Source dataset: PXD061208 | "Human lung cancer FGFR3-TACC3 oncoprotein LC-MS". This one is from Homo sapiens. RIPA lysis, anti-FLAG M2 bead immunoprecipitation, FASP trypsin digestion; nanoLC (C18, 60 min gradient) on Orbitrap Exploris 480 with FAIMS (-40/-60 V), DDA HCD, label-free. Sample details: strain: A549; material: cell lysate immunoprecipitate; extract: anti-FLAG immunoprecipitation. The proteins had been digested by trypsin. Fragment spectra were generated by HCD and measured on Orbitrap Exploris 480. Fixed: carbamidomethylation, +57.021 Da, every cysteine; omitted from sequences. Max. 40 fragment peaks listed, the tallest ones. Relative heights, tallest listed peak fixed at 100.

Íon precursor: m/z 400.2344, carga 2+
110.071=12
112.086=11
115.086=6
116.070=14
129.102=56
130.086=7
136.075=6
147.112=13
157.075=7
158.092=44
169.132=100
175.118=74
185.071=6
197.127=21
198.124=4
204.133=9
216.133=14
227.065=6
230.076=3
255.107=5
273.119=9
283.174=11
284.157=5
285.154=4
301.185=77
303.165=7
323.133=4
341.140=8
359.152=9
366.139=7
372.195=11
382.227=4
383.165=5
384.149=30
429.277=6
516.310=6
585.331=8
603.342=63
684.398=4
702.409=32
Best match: PVSSKPGK
Assignment confidence: 99%
Formula: C35H62N10O11; Calculated monoisotopic mass: 798.4600 Da; Bond coverage: 7 of 7; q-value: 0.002; Neutral mass: 798.454 Da; Order not shown by the fragments: none
Fragment assignments: {"y1+ +K": 147.11, "y2+ +G": 204.13, "y3+ +P": 301.19, "y4+ +K": 429.28, "y5+ +S": 516.31, "y6+ +S": 603.34, "y7+ +V": 702.41, "b2+ +PV": 197.13, "b3+ +S": 284.16, "y1-H2O+": 129.10, "y1-NH3+": 130.09, "y3-H2O+": 283.17, "y6-H2O+": 585.33, "y7-H2O+": 684.40, "a2+": 169.13, "int. SK-H2O": 198.12, "int. SK": 216.13, "int. SSK-H2O": 285.15, "int. SSK": 303.17}